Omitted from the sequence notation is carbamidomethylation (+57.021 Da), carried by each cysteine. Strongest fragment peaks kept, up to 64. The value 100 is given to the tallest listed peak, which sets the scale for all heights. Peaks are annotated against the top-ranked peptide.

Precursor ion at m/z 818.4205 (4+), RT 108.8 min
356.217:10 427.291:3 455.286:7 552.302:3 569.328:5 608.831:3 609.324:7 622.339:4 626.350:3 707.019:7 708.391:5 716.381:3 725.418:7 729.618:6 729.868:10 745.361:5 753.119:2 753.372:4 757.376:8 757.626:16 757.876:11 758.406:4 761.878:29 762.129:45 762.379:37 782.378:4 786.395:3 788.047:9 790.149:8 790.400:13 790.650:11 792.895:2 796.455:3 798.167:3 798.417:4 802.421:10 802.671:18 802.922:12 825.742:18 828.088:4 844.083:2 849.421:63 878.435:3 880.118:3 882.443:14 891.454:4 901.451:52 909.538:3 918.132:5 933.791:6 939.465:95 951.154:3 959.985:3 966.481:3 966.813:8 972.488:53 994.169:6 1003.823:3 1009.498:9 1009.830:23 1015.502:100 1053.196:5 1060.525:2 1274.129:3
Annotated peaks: 356.22 [b3], 427.29 [a4], 455.29 [b4], 552.30 [b5-NH3], 569.33 [b5], 608.83 [y12 2+], 609.32 [b6-NH3], 626.35 [b6], 707.02 [y20 3+], 708.39 [b7-NH3], 725.42 [b7], 729.62 [y28 4+], 729.87 [y28 4+ isotope], 745.36 [y21 3+], 758.41 [y15 2+], 761.88 [y29 4+], 762.13 [y29 4+ isotope], 762.38 [y29 4+ 2nd isotope], 788.05 [y22 3+], 790.15 [y30 4+], 790.40 [y30 4+ isotope], 790.65 [y30 4+ 2nd isotope], 796.46 [b8], 802.42 [prec-CH4SO 4+], 802.67 [prec-CH4SO 4+ isotope], 802.92 [prec-CH4SO 4+ 2nd isotope], 825.74 [y23 3+], 849.42 [y24 3+], 878.44 [b16 2+], 882.44 [y25 3+], 891.45 [y17 2+], 901.45 [y26 3+], 909.54 [b9], 939.47 [y27 3+], 959.99 [y18 2+], 972.49 [y28 3+], 1015.50 [y29 3+], 1053.20 [y30 3+]
Assignment: LLEVNGVALQDAEHHEAVEALRGAGAAVQM[+15.9949]R - 0.99
Mass error: -1.4 ppm
Share of listed intensity explained: 83%
Backbone bonds with an ion: 15 of 30
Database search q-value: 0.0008
Protein match: Protein scribble homolog (Scrib, Q80U72)
Species: Mus musculus
Precursor neutral mass: 3269.653 Da
Residues the ladder does not order: A12-E13, H15-E16, A17-E19, A20-R31

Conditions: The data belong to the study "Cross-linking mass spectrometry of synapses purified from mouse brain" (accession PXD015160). Sample source (organism): Mus musculus. Recorded for this sample: material: hippocampal synaptosomes; treatment: DSSO cross-linking. Digested with trypsin. Instrument: LTQ Orbitrap; fragmentation: CID.